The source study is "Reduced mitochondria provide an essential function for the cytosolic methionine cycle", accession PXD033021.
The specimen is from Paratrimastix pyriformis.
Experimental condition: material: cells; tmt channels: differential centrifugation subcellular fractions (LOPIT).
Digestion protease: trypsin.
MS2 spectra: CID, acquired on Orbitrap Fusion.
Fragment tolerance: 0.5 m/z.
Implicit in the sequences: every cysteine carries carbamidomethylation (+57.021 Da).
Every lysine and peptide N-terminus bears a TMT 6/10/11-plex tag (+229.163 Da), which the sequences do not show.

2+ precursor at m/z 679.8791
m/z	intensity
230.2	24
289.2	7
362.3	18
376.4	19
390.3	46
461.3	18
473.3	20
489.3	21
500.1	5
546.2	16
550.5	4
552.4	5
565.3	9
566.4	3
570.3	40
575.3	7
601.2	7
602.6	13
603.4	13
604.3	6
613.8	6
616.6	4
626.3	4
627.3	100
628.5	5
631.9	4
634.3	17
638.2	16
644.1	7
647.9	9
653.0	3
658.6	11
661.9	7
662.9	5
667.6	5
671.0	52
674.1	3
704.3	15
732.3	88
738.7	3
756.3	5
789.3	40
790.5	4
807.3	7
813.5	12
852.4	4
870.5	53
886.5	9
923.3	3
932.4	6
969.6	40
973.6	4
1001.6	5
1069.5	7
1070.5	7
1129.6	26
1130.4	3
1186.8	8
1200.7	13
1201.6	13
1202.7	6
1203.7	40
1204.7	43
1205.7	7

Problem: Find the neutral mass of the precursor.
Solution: Taking the proton mass 1.00728 off the m/z and then multiplying by 2 gives 1357.744 Da.

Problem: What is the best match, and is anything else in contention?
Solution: CVGGEGPPK [0.99]

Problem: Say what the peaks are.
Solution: y(1) 376.4, y(2) 473.3, y(3) 570.3, y(4) 627.3, y(5) 756.3, y(6) 813.5, y(7) 870.5, y(8) 969.6, b(1) 390.3, b(2) 489.3, b(3) 546.2, b(5) 732.3, b(6) 789.3, b(7) 886.5, y(3)-H2O 552.4, y(7)-H2O 852.4, a(1) 362.3, a(2) 461.3, a(4) 575.3, a(5) 704.3, parent-H2O++ 671.0

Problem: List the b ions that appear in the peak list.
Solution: b1, b2, b3, b5, b6 and b7.